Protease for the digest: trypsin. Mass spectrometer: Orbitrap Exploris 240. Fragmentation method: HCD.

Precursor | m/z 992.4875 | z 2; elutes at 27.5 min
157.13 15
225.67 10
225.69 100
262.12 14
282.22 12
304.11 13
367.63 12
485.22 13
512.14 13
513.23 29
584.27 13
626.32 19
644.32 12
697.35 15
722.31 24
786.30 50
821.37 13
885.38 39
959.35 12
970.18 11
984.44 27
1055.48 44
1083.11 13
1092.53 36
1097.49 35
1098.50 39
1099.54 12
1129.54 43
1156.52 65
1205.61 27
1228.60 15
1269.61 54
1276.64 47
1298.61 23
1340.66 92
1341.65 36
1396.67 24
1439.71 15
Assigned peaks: 485.22 -> y3 +YM[+15.9949]R | 786.30 -> y6 +ADD | 885.38 -> y7 +V | 984.44 -> y8 +V | 1055.48 -> y9 +A | 1156.52 -> y10 +T | 1269.61 -> y11 +L | 1340.66 -> y12 +A | 1439.71 -> y13 +V | 644.32 -> b7 | 722.31 -> y6-64 | 821.37 -> y7-64 | 1092.53 -> y10-64 | 1205.61 -> y11-64 | 1276.64 -> y12-64 | 626.32 -> b7-18 | 697.35 -> b8-18 | 157.13 -> a2
Top candidate: AISESGVALTAVVADDYM[+15.9949]R
P(correct): 99%
Mods: oxidation on M18
Formula: C84H138N22O31S
Theoretical neutral mass: 1982.9619 Da
Precursor mass error: -0.7 ppm
Precursor neutral mass: 1982.960 Da